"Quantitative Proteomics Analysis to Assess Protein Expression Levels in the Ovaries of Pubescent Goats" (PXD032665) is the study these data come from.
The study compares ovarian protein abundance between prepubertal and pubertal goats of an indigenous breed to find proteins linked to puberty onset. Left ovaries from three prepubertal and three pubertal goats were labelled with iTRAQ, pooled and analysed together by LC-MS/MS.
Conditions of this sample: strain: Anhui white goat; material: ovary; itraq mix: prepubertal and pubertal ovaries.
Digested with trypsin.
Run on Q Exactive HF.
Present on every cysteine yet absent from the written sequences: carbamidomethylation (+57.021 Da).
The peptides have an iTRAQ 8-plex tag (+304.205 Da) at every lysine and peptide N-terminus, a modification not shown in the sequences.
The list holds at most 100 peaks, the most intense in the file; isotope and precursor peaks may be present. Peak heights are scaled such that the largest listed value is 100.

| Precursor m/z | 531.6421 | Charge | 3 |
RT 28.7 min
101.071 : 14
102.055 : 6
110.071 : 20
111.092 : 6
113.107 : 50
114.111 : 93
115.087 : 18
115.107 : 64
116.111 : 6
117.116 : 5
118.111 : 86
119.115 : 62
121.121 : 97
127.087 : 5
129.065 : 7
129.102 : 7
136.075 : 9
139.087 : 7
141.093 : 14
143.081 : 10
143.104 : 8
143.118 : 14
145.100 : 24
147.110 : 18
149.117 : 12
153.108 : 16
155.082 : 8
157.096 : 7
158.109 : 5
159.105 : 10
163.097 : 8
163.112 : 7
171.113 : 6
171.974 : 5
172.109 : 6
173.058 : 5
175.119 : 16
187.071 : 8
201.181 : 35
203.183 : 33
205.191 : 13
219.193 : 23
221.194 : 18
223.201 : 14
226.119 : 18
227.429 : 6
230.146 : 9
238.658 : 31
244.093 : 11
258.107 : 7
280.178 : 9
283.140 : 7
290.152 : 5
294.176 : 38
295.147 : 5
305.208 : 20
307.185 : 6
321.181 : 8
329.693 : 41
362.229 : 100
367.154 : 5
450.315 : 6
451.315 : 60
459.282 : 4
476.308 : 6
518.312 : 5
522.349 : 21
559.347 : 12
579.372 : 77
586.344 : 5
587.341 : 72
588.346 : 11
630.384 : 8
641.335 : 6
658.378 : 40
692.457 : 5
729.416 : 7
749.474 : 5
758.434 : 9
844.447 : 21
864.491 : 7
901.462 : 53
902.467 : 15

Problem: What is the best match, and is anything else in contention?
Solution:
- GPQAADGLGAK (0.99)

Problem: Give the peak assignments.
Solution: immonium Q at 101.071 | reporter at 113.107 | reporter at 114.111 | int. AA-CO at 115.087 | reporter at 115.107 | reporter at 116.111 | reporter at 117.116 | reporter at 118.111 | reporter at 119.115 | reporter at 121.121 | int. GA at 129.065 | int. AA at 143.081 | int. GL-CO at 143.118 | int. GL at 171.113 | int. AD at 187.071 | int. ADG at 244.093 | int. AAD at 258.107 | intact tag at 305.208 | b1+ at 362.229 | y1+ at 451.315 | b2+ at 459.282 | y2+ at 522.349 | a3+ at 559.347 | y3+ at 579.372 | b3+ at 587.341 | b3+ isotope at 588.346 | a4+ at 630.384 | b4+ at 658.378 | y4+ at 692.457 | b5+ at 729.416 | y5+ at 749.474 | b6+ at 844.447 | y6+ at 864.491 | b7+ at 901.462 | b7+ isotope at 902.467

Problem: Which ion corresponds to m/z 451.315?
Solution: Ion y1+ is the peak at m/z 451.315: the last residue (K), charge 1+.

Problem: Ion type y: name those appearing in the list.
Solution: y1, y2, y3, y4, y5 and y6.

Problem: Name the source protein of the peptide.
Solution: Zinc finger and BTB domain containing 47 (A0A8C2P8X9), residues 543 to 553; number of other genes with the same peptide: 2.